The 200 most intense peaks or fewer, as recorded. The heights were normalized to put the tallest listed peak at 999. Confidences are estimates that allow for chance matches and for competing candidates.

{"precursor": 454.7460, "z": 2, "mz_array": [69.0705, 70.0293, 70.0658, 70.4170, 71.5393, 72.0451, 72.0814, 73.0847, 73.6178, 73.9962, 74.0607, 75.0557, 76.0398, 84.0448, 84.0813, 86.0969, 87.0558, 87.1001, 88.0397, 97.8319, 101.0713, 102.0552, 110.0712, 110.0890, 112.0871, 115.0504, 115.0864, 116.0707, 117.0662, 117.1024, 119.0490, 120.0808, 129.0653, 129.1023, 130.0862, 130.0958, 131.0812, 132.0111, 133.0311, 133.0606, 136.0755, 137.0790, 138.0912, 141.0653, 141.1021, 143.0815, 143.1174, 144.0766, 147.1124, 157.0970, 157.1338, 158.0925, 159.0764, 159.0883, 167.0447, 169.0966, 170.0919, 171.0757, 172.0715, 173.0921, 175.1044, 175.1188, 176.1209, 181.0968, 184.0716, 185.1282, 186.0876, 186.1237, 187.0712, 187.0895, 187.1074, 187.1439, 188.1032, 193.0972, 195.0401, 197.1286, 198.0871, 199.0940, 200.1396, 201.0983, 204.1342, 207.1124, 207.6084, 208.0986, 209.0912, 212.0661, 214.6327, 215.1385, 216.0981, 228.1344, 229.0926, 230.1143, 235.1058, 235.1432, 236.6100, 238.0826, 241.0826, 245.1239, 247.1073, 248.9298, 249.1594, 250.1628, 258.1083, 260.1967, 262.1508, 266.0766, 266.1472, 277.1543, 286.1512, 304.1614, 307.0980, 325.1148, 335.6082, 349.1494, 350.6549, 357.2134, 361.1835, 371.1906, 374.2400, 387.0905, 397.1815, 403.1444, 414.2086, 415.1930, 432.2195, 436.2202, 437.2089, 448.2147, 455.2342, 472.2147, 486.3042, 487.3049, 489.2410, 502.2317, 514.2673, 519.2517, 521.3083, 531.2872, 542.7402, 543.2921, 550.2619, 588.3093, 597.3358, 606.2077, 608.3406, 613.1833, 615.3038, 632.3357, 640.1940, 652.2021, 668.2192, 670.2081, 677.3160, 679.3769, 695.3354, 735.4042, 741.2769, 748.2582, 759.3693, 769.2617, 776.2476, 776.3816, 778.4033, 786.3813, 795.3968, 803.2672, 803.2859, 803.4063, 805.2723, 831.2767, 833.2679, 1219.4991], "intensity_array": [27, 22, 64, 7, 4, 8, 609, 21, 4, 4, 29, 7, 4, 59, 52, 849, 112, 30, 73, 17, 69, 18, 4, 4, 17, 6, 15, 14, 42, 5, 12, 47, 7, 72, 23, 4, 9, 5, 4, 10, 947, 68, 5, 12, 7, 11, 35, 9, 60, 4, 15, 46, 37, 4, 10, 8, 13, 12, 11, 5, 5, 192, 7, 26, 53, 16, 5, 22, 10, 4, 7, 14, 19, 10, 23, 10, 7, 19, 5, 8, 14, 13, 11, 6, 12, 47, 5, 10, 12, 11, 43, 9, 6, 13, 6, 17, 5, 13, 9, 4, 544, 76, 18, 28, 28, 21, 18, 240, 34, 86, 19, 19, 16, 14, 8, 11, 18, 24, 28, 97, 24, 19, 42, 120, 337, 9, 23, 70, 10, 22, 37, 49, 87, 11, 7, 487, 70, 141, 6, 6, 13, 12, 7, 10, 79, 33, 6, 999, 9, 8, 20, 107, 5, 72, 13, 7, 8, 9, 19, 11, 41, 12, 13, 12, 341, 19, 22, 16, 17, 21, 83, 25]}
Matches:
- IYIAE[Carbamidomethyl]SR	90%
PTMs: carbamidomethylation on E5
Elemental formula: C40H65N11O13
Calculated mass: 907.4763 Da
Precursor error: +1.2 ppm
Intensity explained: 53%
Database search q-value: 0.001
Fragment annotation: 86.0969 -> Imm-L/I | 87.1001 -> Imm-L/I 13C | 112.0871 -> Imm-R-NH3 | 136.0755 -> Imm-Y | 137.0790 -> Imm-Y 13C | 157.1338 -> internal IA-CO | 158.0925 -> y1-NH3 | 175.1188 -> y1 | 176.1209 -> y1 13C | 185.1282 -> internal IA | 230.1143 -> internal AE[Carbamidomethyl]-CO | 245.1239 -> y2-NH3 | 249.1594 -> a2 | 250.1628 -> a2 13C | 258.1083 -> internal AE[Carbamidomethyl] | 262.1508 -> y2 | 277.1543 -> b2 | 371.1906 -> internal IAE[Carbamidomethyl] | 448.2147 -> y3 | 519.2517 -> y4 | 615.3038 -> y5-NH3 | 632.3357 -> y5 | 795.3968 -> y6

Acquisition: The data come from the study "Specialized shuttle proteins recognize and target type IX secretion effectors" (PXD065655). Species sampled: Flavobacterium johnsoniae. Proteins were proteolysed with trypsin. Spectrometer: Q Exactive Plus. Where isotope peaks gave a fragment's charge, it was converted to its singly charged m/z.